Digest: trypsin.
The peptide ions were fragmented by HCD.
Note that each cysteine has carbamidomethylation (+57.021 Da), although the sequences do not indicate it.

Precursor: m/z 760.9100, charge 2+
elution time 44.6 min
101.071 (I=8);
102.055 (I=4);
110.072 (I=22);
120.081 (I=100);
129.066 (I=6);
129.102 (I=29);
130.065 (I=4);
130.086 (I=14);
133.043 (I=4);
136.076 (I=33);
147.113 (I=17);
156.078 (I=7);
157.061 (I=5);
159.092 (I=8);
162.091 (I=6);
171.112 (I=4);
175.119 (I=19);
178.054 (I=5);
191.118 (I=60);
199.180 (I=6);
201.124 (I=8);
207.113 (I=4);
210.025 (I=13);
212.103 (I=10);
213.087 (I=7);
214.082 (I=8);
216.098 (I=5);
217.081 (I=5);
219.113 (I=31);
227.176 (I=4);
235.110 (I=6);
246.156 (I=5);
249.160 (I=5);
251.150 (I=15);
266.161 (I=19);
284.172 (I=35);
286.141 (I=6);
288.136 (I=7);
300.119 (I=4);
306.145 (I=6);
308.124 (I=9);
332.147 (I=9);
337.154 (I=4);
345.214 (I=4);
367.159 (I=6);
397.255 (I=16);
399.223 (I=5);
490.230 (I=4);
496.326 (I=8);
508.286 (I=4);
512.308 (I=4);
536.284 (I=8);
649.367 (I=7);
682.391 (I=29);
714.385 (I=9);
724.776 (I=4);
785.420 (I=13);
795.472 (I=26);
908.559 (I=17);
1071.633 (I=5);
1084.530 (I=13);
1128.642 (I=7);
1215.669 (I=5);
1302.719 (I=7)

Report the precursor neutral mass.
1519.805 Da, obtained as 2 × (m/z − 1.00728).

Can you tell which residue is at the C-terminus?
K, lysine.

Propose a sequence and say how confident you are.
  AFSSGYLLGEVLHK	99%

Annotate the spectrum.
147.113 y1, 284.172 y2, 397.255 y3, 496.326 y4, 682.391 y6, 795.472 y7, 908.559 y8, 1128.642 y10, 1215.669 y11, 1302.719 y12, 219.113 b2, 306.145 b3, 129.102 y1-H2O, 130.086 y1-NH3, 266.161 y2-H2O, 288.136 b3-H2O, 191.118 a2, 171.112 LG internal, 199.180 LL-CO internal, 207.113 FS-CO internal, 227.176 LL internal, 235.110 FS internal, 251.150 LH internal, 286.141 GEV internal, 308.124 SGY internal, 399.223 LGEV internal, 102.055 E immonium, 110.072 H immonium, 120.081 F immonium, 136.076 Y immonium

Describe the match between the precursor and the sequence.
Using the theoretical m/z of 760.9090, one obtains an error of +1.3 ppm.

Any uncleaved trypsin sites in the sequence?
No site was missed.